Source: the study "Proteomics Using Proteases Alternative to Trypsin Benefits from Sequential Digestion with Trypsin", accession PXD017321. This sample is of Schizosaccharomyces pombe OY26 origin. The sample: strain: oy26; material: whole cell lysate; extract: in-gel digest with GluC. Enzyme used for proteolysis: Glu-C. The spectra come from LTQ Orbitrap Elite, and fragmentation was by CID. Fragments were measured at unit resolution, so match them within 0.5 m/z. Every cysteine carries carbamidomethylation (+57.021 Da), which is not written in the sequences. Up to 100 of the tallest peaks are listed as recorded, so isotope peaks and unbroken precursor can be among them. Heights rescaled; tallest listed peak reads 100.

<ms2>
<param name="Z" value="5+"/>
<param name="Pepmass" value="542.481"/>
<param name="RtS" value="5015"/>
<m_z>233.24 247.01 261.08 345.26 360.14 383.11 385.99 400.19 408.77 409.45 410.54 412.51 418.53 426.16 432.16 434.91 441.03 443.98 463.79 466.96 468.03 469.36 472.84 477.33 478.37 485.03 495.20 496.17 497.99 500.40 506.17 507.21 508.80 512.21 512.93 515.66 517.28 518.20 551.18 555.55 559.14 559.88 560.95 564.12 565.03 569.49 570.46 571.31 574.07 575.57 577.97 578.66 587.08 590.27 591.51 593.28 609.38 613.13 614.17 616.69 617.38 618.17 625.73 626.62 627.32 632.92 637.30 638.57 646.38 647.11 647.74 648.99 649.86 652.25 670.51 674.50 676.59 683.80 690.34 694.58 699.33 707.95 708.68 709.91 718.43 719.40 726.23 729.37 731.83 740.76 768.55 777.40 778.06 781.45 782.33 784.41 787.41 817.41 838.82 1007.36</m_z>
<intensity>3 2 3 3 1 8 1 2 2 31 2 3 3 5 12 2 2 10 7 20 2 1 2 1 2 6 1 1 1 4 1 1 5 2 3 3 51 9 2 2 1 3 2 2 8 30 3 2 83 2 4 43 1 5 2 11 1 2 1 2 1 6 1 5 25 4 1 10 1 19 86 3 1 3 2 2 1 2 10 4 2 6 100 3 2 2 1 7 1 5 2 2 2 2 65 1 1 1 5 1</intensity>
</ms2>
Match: GMKFDRGYISPYFITDVKSQKVE (confidence 0.99)
Mods: none
Elemental formula: C124H190N30O36S
Backbone bonds with an ion: 8 of 22
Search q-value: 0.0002
Order not shown by the fragments: G1-S10, P11-Y12, V17-K18, S19-K21, V22-E23
Ions assigned: 247.01 (y2 +VE), 590.27 (y5 +SQK), 409.45 (y7(2+) +VK), 517.28 (y9(2+) +TD), 574.07 (y10(2+) +I), 647.74 (y11(2+) +F), 432.16 (y11(3+)), 578.66 (b10(2+)), 708.68 (b12(2+) +PY), 782.33 (b13(2+) +F), 593.28 (b15(3+) +IT), 638.57 (y11-H2O(2+))